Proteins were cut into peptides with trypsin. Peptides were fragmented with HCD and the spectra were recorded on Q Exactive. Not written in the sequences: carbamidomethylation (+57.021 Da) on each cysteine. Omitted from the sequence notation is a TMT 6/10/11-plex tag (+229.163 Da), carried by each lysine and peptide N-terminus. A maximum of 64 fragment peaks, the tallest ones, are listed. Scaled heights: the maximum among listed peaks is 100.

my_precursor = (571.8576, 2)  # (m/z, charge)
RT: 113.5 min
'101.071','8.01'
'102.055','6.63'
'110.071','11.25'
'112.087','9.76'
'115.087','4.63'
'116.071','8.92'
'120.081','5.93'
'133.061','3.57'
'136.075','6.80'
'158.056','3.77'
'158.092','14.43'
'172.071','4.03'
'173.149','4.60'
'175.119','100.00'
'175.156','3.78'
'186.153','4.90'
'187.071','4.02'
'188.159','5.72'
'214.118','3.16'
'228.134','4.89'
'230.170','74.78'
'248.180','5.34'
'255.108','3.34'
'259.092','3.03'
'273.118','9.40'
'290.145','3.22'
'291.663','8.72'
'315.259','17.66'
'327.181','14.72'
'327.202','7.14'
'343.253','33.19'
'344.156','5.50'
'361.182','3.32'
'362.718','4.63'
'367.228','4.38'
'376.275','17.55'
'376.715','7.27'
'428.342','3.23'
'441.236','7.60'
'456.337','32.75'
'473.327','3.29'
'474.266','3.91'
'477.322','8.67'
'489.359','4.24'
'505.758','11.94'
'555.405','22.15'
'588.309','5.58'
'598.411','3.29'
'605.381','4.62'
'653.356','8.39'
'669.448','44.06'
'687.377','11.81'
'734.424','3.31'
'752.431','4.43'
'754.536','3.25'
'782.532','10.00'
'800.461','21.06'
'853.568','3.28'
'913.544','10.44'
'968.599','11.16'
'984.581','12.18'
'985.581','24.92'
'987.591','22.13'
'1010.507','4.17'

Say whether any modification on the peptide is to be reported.
None to report.

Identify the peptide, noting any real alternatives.
LLVNLADR
Chance of being right: 0.99
Alternative assignments: none

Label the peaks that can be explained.
175.119 (y1+), 230.170 (intact tag), 669.448 (b4+), 343.253 (b1+), 456.337 (b2+), 555.405 (b3+), 800.461 (y7+), 315.259 (a1+), 158.092 (y1-NH3+), 687.377 (y6+), 968.599 (b7+), 782.532 (b5+), 112.087 (R-NH3 immonium), 273.118 (y2-NH3+), 327.202 (int LVN), 588.309 (y5+), 344.156 (y3-NH3+), 228.134 (int NL), 187.071 (int AD), 474.266 (y4+), 361.182 (y3+), 853.568 (b6+), 754.536 (a5+), 428.342 (a2+), 290.145 (y2+), 214.118 (int VN)